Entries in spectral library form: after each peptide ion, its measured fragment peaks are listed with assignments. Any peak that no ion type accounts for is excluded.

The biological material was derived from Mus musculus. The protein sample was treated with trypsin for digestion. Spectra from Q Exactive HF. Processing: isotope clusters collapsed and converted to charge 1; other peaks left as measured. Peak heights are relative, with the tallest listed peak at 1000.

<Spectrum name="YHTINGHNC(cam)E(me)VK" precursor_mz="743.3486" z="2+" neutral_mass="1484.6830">
<mass>110.072 129.103 130.087 136.076 147.113 239.115 246.181 273.135 301.130 384.167 402.178 549.271 663.313 857.396 971.438 1084.525 1185.570</mass>
<h>180 131 32 20 10 24 57 162 1000 94 182 11 18 34 65 56 122</h>
<annotation>"imm. H" "y1-H2O" "y1-NH3" "imm. Y" "y1" "internal-HT" "y2" "a2" "b2" "b3-H2O" "b3" "y4" "y5" "y7" "y8" "y9" "y10"</annotation>
</Spectrum>
How sure: 90%

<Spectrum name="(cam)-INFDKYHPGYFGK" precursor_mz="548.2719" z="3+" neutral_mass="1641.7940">
<mass>110.072 120.081 127.087 129.103 130.087 136.076 143.118 147.113 155.082 186.124 187.108 204.135 244.130 285.156 318.146 351.204 465.215 571.289 668.342 805.402 968.464 1211.588 1472.699</mass>
<h>86 167 63 325 101 114 1000 151 73 35 26 115 23 70 40 70 28 31 326 32 46 22 43</h>
<annotation>"imm. H" "imm. F" "internal-PG-CO" "y1-H2O" "y1-NH3" "imm. Y" "a1" "y1" "internal-PG" "y2-H2O" "y2-NH3" "y2" "internal-DK" "b2" "internal-PGY" "y3" "internal-PGYF" "y5" "y6" "y7" "y8" "y10" "y12"</annotation>
</Spectrum>
How sure: 85%